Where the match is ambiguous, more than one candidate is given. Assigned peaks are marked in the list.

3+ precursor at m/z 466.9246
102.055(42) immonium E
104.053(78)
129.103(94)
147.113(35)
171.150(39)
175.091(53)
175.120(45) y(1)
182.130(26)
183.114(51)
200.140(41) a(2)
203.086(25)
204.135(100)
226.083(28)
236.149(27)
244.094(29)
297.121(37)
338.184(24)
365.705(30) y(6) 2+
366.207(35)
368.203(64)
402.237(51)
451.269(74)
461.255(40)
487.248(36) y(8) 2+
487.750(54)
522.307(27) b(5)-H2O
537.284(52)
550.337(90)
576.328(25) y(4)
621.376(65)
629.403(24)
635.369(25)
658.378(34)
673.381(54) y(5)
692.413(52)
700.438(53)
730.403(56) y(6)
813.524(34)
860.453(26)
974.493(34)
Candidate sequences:
1. QVVVNEGPSWKR | very likely
Chemical formula: C62H99N19O18; Precursor error: +7.4 ppm; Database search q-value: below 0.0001; From protein: Large ribosomal subunit protein uL22 (rplV, Q72CH5); Organism: Nitratidesulfovibrio vulgaris; Order taken from the database: Q1-V4, N5-E6, S9-K11
Further peaks fit a co-eluting peptide: MAEGAQLAVKPSAK (3+), giving 147.11: y(1), 203.09: b(2), 402.24: y(4), 629.40: y(6), 700.44: y(7), 813.52: y(8)

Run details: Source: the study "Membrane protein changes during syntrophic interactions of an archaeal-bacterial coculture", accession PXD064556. Species listed for the study: Nitratidesulfovibrio vulgaris str. Hildenborough and Methanococcus maripaludis S2. Conditions of this sample: material: whole cells; medium: CCMA medium, anaerobic, 37 °C; time: stationary phase. The protease here was trypsin. Run on Orbitrap Exploris 480, fragmented with HCD.